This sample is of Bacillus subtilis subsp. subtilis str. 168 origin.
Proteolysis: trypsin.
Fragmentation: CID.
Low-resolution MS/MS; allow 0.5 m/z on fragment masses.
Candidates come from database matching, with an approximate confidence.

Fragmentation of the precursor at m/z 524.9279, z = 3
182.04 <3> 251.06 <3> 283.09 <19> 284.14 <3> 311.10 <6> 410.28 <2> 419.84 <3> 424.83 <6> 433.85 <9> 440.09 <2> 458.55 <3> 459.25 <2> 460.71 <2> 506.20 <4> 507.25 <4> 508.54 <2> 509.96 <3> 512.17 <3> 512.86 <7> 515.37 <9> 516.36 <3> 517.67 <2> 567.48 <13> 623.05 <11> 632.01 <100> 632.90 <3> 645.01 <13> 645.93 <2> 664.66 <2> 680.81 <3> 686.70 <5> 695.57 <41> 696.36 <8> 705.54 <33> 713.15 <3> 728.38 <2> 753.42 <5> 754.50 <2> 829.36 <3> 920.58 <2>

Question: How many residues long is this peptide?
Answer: Peptide length = 13 residues.

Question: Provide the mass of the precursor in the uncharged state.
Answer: The m/z less the proton mass (1.00728), all multiplied by 3, is 1571.762 Da.

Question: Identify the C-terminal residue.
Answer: Lysine, symbol K.

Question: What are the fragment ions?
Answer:
920.58  y8+
567.48  y10++
632.01  y11++
705.54  y12++
311.10  b2+
440.09  b3+
623.05  y11-H2O++
283.09  a2+

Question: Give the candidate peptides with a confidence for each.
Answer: YFEVNGEKIC(cam)SVK (99%)

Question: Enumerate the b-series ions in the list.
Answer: b2 and b3.